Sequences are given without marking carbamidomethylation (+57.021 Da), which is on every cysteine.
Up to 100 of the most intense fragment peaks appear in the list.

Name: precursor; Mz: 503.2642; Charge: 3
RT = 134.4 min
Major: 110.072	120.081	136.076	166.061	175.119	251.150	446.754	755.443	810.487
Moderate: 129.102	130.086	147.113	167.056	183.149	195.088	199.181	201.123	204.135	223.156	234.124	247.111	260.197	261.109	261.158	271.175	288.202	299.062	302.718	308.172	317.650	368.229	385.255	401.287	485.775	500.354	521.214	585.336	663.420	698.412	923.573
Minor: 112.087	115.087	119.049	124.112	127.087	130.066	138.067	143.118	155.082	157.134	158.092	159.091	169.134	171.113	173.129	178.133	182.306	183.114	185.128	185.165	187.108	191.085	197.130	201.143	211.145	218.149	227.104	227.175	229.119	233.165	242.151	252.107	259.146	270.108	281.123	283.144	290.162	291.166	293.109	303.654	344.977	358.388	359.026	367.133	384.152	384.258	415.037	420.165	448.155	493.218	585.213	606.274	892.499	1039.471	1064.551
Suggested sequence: M[Oxidation]ADNHLFYVLLR, confident, 99%
Mods: oxidation on M1; Molecular formula: C69H106N18O18S; Theoretical neutral mass: 1506.7653 Da; Explained intensity: 34%; Cleavages seen: 8 of 11; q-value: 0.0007; Taxon: Caenorhabditis elegans
Labelled peaks: 110.072: imm H, 112.087: imm R-NH3, 120.081: imm F, 136.076: imm Y, 155.082: b2-CH4SO, 158.092: y1-NH3, 175.119: y1, 191.085: a2, 270.108: b3-CH4SO, 271.175: y2-NH3, 288.202: y2, 293.109: b5++, 384.152: b4-CH4SO, 384.258: y3-NH3, 401.287: y3, 448.155: b4, 500.354: y4, 521.214: b5-CH4SO, 585.213: b5, 663.420: y5, 810.487: y6, 923.573: y7

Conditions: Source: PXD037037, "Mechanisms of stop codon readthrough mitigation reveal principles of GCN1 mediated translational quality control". The study covers Caenorhabditis elegans and Homo sapiens. Cleaved with trypsin. Instrument: Q Exactive HF; fragmentation: HCD.